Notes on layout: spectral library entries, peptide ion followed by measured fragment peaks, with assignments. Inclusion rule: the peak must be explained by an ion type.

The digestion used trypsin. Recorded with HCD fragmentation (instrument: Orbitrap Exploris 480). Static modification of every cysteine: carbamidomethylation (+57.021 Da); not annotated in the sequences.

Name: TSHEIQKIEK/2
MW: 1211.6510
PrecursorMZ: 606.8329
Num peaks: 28
110.071 691 Imm-H
129.102 999 y1-H2O
130.086 290 y1-NH3
147.113 603 y1
161.093 189 a2
189.088 154 b2
225.098 140 int(SH)
258.145 446 y2-H2O
267.110 242 int(HE)
276.155 446 y2
308.137 227 b3-H2O
326.145 294 b3
389.241 132 y3
455.191 322 b4
483.331 81 int(IQKI)
503.793 100 y8-H2O^2
512.793 739 y8^2
517.334 99 y4
556.311 295 y9^2
568.276 167 b5
597.830 122 p-H2O^2
645.386 98 y5
696.332 226 b6
758.477 285 y6
824.434 120 b7
887.511 348 y7
919.507 123 b8-H2O
937.519 85 b8
Confidence: 0.99

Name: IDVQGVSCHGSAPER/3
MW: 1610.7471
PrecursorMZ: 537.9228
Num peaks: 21
110.071 567 Imm-H
175.119 999 y1
201.123 792 a2
216.098 240 int(GSA)
226.119 238 int(GVS-H2O)
229.118 958 b2
244.130 195 int(GVS)
285.155 184 int(VQG)
377.185 335 y7^2
401.217 245 y3
457.198 202 y8^2
500.717 327 y9^2
559.292 205 y5
578.758 610 y11^2
616.303 866 y6
633.784 277 y12-H2O^2
634.278 820 y12-NH3^2
753.366 408 y7
913.394 229 y8
1000.420 616 y9
1156.511 366 y11
Confidence: 0.98

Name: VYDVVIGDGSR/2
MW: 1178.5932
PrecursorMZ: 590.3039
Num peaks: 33
136.075 999 Imm-Y
143.117 37 int(IG-CO)
158.091 39 y1-NH3
171.112 56 int(IG)
171.148 43 int(VV-CO)
175.118 162 y1
185.163 48 int(VI-CO)
187.107 105 int(DV-CO)
199.143 73 int(VV)
213.158 37 int(VI)
215.101 73 int(DV)
235.143 796 a2
251.099 31 int(YD-CO)
263.137 286 b2
279.096 152 int(YD)
302.144 35 y3-NH3
314.169 111 int(DVV)
319.170 547 y3
350.169 38 a3
378.164 937 b3
434.194 54 y4
449.237 169 a4
474.190 55 y5-NH3
477.230 208 b4
491.217 541 y5
576.299 28 b5
587.274 43 y6-NH3
604.301 780 y6
703.369 804 y7
802.436 354 y8
900.446 30 b9-H2O
917.462 993 y9
1080.524 188 y10
Confidence: 0.99